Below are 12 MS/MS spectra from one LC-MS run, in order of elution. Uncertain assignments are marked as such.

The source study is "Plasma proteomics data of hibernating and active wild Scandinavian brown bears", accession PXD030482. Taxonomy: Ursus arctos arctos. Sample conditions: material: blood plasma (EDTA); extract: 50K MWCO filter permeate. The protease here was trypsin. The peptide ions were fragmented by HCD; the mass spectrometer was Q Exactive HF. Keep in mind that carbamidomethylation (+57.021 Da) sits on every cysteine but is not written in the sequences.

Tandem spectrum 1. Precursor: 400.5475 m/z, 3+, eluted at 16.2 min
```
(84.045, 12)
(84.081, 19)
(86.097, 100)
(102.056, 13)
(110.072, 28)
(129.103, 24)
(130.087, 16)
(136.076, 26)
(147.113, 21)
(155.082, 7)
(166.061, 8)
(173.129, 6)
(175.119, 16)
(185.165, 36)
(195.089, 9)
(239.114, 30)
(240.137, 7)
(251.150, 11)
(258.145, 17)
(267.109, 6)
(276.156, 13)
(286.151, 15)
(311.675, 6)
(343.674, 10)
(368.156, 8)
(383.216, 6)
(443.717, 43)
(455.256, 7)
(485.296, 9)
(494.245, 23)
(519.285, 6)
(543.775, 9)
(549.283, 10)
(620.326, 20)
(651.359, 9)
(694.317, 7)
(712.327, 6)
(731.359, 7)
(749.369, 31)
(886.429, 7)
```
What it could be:
1. LVTHEGSTVEK | 0.99
Calculated monoisotopic mass: 1198.6194 Da
Precursor mass error: +1.1 ppm
Peak identities: 84.045 -> imm E-H2O | 84.081 -> imm K-NH3 | 86.097 -> imm L/I | 102.056 -> imm E | 110.072 -> imm H | 129.103 -> y1-H2O+ | 130.087 -> y1-NH3+ | 147.113 -> y1+ | 185.165 -> a2+ | 239.114 -> int(TH) | 258.145 -> y2-H2O+ | 267.109 -> int(HE) | 276.156 -> y2+ | 368.156 -> int(THE) | 443.717 -> y8++ | 494.245 -> y9++ | 543.775 -> y10++ | 620.326 -> y6+ | 731.359 -> y7-H2O+ | 749.369 -> y7+ | 886.429 -> y8+

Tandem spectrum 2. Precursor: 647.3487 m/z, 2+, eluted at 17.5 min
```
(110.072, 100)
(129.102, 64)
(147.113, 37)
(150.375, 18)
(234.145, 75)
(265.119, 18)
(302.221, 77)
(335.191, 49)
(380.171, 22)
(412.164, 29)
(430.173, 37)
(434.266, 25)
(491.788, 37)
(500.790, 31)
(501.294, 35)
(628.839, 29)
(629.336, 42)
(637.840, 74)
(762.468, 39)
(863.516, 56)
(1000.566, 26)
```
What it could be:
1. EYHTSKLVTSK at M+1 | 0.99
Calculated monoisotopic mass: 1291.6772 Da
Peak identities: 110.072 -> imm H | 129.102 -> y1-H2O+ | 147.113 -> y1+ | 234.145 -> y2+ | 265.119 -> a2+ | 335.191 -> y3+ | 412.164 -> b3-H2O+ | 430.173 -> b3+ | 434.266 -> y4+ | 491.788 -> y9-H2O++ | 500.790 -> y9++ | 501.294 -> y9++ M+1 | 637.840 -> parent-H2O++ | 762.468 -> y7+ | 863.516 -> y8+ | 1000.566 -> y9+

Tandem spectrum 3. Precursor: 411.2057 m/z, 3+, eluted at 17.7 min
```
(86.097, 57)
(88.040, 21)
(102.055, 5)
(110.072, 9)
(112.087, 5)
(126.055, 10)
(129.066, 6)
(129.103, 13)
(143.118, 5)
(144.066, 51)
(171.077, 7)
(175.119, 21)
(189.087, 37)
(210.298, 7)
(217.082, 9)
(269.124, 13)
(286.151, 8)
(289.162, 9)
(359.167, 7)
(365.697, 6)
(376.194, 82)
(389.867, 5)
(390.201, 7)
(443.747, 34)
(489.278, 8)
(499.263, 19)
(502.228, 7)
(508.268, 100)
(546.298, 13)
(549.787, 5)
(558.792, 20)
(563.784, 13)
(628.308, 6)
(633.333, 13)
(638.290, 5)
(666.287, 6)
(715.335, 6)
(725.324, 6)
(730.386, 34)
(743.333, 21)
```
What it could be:
1. DTERPSGISNR | 0.75
2. anything else | 0.25
Peak identities: 86.097 -> imm L/I | 88.040 -> a1+ | 102.055 -> imm E | 112.087 -> imm R-NH3 | 175.119 -> y1+ | 189.087 -> a2+ | 217.082 -> b2+ | 286.151 -> int(ER) | 289.162 -> y2+ | 359.167 -> y3-NH3+ | 365.697 -> y7++ | 376.194 -> y3+ | 443.747 -> y8++ | 489.278 -> y4+ | 499.263 -> y9-H2O++ | 502.228 -> b4+ | 508.268 -> y9++ | 546.298 -> y5+ | 549.787 -> y10-H2O++ | 558.792 -> y10++ | 633.333 -> y6+ | 715.335 -> a7+ | 725.324 -> b7-H2O+ | 730.386 -> y7+ | 743.333 -> b7+

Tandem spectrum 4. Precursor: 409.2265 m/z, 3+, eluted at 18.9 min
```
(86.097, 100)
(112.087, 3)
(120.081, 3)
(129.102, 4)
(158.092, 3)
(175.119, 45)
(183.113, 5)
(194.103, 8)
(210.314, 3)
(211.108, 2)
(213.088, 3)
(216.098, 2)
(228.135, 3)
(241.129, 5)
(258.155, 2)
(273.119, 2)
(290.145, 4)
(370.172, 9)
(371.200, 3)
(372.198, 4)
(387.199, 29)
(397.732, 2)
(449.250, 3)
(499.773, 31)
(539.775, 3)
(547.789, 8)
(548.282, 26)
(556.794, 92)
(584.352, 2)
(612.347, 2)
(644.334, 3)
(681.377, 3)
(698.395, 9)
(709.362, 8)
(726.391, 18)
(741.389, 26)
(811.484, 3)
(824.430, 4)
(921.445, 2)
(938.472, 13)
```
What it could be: no reliable match

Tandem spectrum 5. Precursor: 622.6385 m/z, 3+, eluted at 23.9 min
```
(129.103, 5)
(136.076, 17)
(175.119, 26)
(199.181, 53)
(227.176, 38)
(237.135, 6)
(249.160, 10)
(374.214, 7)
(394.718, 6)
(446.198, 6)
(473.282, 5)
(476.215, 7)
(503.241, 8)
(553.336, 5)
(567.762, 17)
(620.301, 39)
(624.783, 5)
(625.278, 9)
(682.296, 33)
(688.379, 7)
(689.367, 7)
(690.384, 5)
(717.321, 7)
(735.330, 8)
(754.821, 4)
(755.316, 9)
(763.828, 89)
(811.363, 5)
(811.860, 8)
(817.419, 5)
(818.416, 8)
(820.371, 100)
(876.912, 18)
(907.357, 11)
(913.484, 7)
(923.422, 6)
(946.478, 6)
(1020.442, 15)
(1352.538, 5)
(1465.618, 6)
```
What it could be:
1. LLIYNDENRN(+0.98)SGVSDR | 0.95
Calculated monoisotopic mass: 1864.8915 Da
Precursor mass error: +1.2 ppm
Peak identities: 136.076 -> imm Y | 175.119 -> y1+ | 199.181 -> a2+ | 227.176 -> b2+ | 503.241 -> y9++ | 567.762 -> y10++ | 620.301 -> y6+ | 625.278 -> y11++ | 682.296 -> y12++ | 717.321 -> y7-H2O+ | 735.330 -> y7+ | 754.821 -> y13-H2O++ | 755.316 -> y13-NH3++ | 763.828 -> y13++ | 811.363 -> y14-H2O++ | 811.860 -> y14-NH3++ | 820.371 -> y14++ | 876.912 -> y15++

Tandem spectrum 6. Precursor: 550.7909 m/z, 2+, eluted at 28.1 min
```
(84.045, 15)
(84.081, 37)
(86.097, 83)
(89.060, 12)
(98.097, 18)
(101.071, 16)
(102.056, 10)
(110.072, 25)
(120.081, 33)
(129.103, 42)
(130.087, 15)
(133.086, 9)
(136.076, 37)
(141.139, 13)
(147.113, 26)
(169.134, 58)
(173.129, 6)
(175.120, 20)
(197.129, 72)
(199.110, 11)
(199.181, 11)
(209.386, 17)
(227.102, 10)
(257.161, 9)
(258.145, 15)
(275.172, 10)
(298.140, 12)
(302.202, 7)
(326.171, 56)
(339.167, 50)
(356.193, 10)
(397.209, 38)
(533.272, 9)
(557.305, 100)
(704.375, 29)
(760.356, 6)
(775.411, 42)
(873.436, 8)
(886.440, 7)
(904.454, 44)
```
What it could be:
1. (+26.02)-VAEAFPSPTR | 0.85
2. anything else | 0.15
Calculated monoisotopic mass: 1099.5662 Da
Precursor mass error: +0.9 ppm
Peak identities: 84.045 -> imm E-H2O | 98.097 -> a1+ | 102.056 -> imm E | 120.081 -> imm F | 169.134 -> a2+ | 175.120 -> y1+ | 197.129 -> b2+ | 199.110 -> int(PT) | 326.171 -> b3+ | 356.193 -> y3-NH3+ | 397.209 -> b4+ | 557.305 -> y5+ | 704.375 -> y6+ | 775.411 -> y7+ | 886.440 -> y8-H2O+ | 904.454 -> y8+

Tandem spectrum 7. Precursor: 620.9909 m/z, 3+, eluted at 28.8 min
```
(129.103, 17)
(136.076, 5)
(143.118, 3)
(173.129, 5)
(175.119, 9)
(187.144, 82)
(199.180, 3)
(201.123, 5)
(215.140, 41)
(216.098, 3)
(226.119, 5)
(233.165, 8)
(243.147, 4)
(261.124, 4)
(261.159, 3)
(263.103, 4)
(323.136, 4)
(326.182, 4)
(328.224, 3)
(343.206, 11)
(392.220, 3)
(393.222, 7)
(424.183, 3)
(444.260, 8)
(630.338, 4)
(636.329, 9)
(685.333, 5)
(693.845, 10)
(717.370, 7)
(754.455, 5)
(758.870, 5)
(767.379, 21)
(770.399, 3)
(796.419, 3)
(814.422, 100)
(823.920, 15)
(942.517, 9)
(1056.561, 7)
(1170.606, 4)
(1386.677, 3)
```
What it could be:
1. TLIFNTNS(+27.99)KPSWTPAR | 0.55
2. TLIFNT(+27.99)NSKPSWTPAR | 0.30
Peak identities (best match): 175.119 -> y1+ | 187.144 -> a2+ | 215.140 -> b2+ | 216.098 -> int(NT) | 233.165 -> int(IF-CO) | 261.159 -> int(IF) | 326.182 -> y3-NH3+ | 328.224 -> b3+ | 343.206 -> y3+ | 444.260 -> y4+ | 630.338 -> y5+ | 685.333 -> y12-NH3++ | 693.845 -> y12++ | 717.370 -> y6+ | 758.870 -> y13-NH3++ | 767.379 -> y13++ | 796.419 -> y7-H2O+ | 814.422 -> y7+ | 823.920 -> y14++ | 942.517 -> y8+ | 1386.677 -> y12+

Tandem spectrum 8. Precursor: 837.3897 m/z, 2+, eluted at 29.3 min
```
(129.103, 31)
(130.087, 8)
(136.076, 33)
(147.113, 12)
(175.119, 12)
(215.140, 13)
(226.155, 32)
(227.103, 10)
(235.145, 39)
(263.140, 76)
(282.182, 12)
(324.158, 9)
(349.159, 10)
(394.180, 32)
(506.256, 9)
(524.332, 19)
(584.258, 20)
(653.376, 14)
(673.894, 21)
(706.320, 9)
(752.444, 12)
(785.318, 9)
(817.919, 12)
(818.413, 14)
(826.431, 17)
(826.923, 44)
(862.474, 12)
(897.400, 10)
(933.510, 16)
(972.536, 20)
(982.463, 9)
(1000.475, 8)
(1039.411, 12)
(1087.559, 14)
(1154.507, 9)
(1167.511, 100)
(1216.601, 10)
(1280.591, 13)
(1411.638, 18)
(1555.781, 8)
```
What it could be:
1. YVMLPVADQDNCVK with a sodium ion in place of a proton (+21.982 Da); the site is not settled | 0.40
2. anything else | 0.60
Peak identities: 129.103 -> y1-H2O+ | 130.087 -> y1-NH3+ | 136.076 -> imm Y | 147.113 -> y1+ | 235.145 -> a2+ | 263.140 -> b2+ | 394.180 -> b3+ | 584.258 -> y10++ | 706.320 -> y12++ | 1154.507 -> b10+ | 1167.511 -> y10+ | 1280.591 -> y11+ | 1411.638 -> y12+

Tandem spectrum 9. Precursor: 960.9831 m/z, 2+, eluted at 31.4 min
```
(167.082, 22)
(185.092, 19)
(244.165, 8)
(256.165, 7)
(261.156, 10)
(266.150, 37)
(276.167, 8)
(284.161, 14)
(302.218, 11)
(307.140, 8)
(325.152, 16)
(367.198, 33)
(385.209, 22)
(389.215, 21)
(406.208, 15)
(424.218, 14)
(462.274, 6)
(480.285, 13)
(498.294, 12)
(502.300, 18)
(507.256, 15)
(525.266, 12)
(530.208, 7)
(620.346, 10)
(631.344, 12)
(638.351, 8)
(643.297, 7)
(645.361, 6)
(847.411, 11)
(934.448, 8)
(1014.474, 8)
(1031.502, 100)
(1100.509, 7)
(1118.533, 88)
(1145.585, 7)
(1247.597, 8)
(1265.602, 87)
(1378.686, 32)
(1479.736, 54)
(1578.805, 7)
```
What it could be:
1. SAPSVTLFSPSSEELGANK | 0.75
2. anything else | 0.25
Peak identities: 167.082 -> int(PS-H2O) | 185.092 -> int(PS) | 261.156 -> y2+ | 266.150 -> int(PSV-H2O) | 284.161 -> int(PSV) | 325.152 -> b4-H2O+ | 385.209 -> int(PSVT) | 389.215 -> y4+ | 424.218 -> b5-H2O+ | 498.294 -> int(PSVTL) | 502.300 -> y5+ | 525.266 -> b6-H2O+ | 530.208 -> int(PSSEE) | 631.344 -> y6+ | 638.351 -> b7-H2O+ | 643.297 -> int(PSSEEL) | 645.361 -> int(PSVTLF) | 847.411 -> y8+ | 934.448 -> y9+ | 1014.474 -> y10-NH3+ | 1031.502 -> y10+ | 1118.533 -> y11+ | 1247.597 -> y12-H2O+ | 1265.602 -> y12+ | 1378.686 -> y13+ | 1479.736 -> y14+ | 1578.805 -> y15+

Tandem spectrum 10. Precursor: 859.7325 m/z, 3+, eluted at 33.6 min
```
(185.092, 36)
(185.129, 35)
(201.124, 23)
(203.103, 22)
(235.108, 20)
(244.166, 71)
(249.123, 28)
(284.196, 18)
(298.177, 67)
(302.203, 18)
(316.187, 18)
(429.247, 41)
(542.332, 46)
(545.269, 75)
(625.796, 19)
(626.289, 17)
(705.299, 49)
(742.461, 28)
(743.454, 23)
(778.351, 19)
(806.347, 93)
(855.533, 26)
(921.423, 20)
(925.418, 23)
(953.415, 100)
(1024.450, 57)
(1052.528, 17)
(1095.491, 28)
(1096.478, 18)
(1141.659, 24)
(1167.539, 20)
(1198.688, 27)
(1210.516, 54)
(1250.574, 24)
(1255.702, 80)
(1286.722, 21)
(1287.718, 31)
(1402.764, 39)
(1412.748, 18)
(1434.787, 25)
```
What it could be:
1. EFGSPHGINLDTVDAAFTCPGTS(+27.99)R | 0.25
2. EFGSPHGINLDTVDAAFTCPGT(+27.99)SR | 0.15
3. anything else | 0.60
Peak identities (best match): 185.092 -> int(SP) | 201.124 -> int(TV) | 249.123 -> a2+ | 545.269 -> y5+ | 625.796 -> b12-H2O++ | 626.289 -> b12-NH3++ | 705.299 -> y6+ | 806.347 -> y7+ | 921.423 -> b9-H2O+ | 953.415 -> y8+ | 1024.450 -> y9+ | 1095.491 -> y10+ | 1167.539 -> b11+ | 1210.516 -> y11+ | 1250.574 -> b12-H2O+

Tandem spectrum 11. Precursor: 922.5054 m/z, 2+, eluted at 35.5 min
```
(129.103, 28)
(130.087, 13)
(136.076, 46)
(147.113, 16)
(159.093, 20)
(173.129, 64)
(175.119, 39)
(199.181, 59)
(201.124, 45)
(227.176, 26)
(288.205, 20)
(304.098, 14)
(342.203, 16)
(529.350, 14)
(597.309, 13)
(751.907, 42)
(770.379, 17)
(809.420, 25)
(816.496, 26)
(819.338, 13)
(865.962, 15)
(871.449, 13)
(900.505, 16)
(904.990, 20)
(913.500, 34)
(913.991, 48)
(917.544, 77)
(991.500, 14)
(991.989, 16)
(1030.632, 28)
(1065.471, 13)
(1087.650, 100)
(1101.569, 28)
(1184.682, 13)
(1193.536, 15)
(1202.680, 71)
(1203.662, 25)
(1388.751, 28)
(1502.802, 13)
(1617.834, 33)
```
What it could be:
1. LLDNWDSLTSTVT(-18.01)KLR | 0.20
2. LLDNWDSLTST(-18.01)VTKLR | 0.20
3. LLDNWDSLT(-18.01)STVTKLR | 0.20
4. LLDNWDSLTS(-18.01)TVTKLR | 0.15
5. anything else | 0.25
Peak identities (best match): 159.093 -> imm W | 173.129 -> int(SL-CO) | 175.119 -> y1+ | 199.181 -> a2+ | 201.124 -> int(SL) | 227.176 -> b2+ | 288.205 -> y2+ | 342.203 -> b3+ | 751.907 -> y13++ | 809.420 -> y14++ | 865.962 -> y15++ | 913.500 -> parent-H2O++ | 913.991 -> parent-NH3++ | 1087.650 -> y10+ | 1184.682 -> y11-H2O+ | 1202.680 -> y11+ | 1388.751 -> y12+ | 1502.802 -> y13+ | 1617.834 -> y14+

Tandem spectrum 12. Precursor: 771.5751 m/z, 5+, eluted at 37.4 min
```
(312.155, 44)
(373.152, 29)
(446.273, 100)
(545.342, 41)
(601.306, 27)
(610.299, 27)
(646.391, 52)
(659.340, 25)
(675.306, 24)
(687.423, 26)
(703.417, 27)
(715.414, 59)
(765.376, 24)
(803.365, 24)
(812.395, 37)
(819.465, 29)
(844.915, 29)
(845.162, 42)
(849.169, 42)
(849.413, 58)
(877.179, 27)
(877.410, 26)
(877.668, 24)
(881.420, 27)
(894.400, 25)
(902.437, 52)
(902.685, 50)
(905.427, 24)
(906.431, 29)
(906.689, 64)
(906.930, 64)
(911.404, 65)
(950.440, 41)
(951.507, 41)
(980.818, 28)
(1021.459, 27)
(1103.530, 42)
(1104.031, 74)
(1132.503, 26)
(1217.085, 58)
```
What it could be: unidentified